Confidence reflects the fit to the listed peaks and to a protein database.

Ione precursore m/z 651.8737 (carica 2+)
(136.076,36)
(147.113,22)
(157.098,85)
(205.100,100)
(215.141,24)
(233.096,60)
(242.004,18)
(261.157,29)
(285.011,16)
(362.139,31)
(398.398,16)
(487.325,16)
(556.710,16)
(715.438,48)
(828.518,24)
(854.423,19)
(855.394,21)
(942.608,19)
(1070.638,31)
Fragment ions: 147.113: y1, 261.157: y2, 487.325: y4, 715.438: y6, 828.518: y7, 1070.638: y9, 233.096: b2, 362.139: b3, 205.100: a2
Interpretation: TMELIVELLNK
Confidence: confident, 99%
Modifications: none | Calculated monoisotopic mass: 1301.7265 Da | Precursor mass error: +4.9 ppm | Matched intensity: 57% | Backbone bonds with an ion: 7 of 10 | Measured neutral mass: 1301.733 Da | Residues the ladder does not order: T1-M2, V6-E7

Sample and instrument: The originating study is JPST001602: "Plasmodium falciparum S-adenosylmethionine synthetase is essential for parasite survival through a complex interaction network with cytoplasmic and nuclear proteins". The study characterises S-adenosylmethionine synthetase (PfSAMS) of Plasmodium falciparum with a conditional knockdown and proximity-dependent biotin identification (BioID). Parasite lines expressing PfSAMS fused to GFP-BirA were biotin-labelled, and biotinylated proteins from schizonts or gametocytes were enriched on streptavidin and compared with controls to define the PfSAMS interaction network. Sample conditions: organism: Plasmodium falciparum; strain: NF54; extract: streptavidin pull-down of biotinylated proteins; method: nanoLC-MS/MS Orbitrap Exploris 480 DDA positive mode. Enzymatic digestion was performed using trypsin. MS2 fragmentation method: HCD.